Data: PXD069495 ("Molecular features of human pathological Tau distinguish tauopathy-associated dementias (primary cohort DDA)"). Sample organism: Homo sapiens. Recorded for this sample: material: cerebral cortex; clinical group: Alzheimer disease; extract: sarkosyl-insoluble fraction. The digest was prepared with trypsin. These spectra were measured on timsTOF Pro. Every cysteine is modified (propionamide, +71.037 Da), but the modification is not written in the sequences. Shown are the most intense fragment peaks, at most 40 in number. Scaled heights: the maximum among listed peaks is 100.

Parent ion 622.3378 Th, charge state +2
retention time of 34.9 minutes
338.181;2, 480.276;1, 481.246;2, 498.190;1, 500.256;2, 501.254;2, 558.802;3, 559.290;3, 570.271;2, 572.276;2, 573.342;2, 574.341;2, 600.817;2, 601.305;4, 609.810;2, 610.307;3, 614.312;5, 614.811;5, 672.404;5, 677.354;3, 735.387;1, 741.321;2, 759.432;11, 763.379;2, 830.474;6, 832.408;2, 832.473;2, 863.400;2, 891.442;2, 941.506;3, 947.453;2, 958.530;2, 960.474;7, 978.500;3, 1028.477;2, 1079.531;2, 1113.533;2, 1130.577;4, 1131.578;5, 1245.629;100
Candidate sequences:
1. IGDQASVQNALK	very strong
Modifications: none | Theoretical neutral mass: 1242.6568 Da | Precursor error: +3.4 ppm | Share of listed intensity explained: 20% | From protein: Nesprin-1 (SYNE1, Q8NF91)
Ion assignments: 759.432 = y7+, 830.474 = y8+, 672.404 = y6+, 1131.578 = y11+ 13C, 1130.577 = y11+, 941.506 = y9-NH3+, 1079.531 = b11-H2O+, 958.530 = y9+, 572.276 = b6+, 573.342 = y5+